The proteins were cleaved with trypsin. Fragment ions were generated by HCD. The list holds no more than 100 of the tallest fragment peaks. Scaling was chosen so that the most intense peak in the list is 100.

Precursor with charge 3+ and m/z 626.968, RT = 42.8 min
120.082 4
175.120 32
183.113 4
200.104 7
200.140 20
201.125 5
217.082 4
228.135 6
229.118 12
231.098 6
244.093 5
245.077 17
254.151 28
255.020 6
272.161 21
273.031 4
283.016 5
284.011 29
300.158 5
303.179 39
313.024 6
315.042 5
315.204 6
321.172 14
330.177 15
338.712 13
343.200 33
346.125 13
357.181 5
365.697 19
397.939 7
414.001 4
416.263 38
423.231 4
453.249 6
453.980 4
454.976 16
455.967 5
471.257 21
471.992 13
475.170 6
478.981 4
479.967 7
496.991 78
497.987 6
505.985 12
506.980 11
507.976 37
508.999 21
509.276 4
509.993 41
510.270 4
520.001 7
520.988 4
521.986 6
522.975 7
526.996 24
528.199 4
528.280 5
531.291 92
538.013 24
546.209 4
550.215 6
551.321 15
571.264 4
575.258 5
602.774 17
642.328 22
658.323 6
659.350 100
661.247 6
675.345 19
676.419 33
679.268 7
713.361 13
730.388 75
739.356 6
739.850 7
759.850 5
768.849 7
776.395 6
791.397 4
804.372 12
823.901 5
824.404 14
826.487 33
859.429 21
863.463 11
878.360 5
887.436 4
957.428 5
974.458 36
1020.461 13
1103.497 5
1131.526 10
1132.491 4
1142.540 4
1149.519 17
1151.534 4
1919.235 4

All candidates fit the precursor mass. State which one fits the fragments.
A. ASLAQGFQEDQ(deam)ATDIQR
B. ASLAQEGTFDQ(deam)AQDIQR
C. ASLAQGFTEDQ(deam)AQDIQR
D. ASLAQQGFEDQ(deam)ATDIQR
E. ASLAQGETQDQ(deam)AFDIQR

Answer: C
Counting the matched b and y ions gives 12 for A, 17 for B, 22 for C, 9 for D and 10 for E.

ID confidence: high
Explained peaks: 120.08: immonium F, 175.12: y1, 183.11: internal SL-H2O, 200.10: internal AQ, 201.13: internal SL, 217.08: internal ED-CO, 229.12: internal DI, 231.10: internal TE, 244.09: internal QD, 245.08: internal ED, 254.15: b3-H2O, 272.16: b3, 303.18: y2, 315.20: a4, 321.17: y5-H2O 2+, 330.18: y5 2+, 343.20: b4, 346.13: internal TED, 357.18: y6-NH3 2+, 365.70: y6 2+, 416.26: y3, 453.25: b5-H2O, 471.26: b5, 475.17: internal TEDQ(deam), 510.27: b6-H2O, 528.28: b6, 531.29: y4, 602.77: y10 2+, 642.33: y5-NH3, 658.32: b7-NH3, 659.35: y5, 675.35: b7, 713.36: y6-NH3, 730.39: y6, 759.85: y13-H2O 2+, 768.85: y13 2+, 776.40: b8, 804.37: y14 2+, 859.43: y7, 887.44: b9-H2O, 957.43: y8-NH3, 974.46: y8, 1020.46: b10, 1103.50: y9, 1132.49: b11-NH3, 1149.52: b11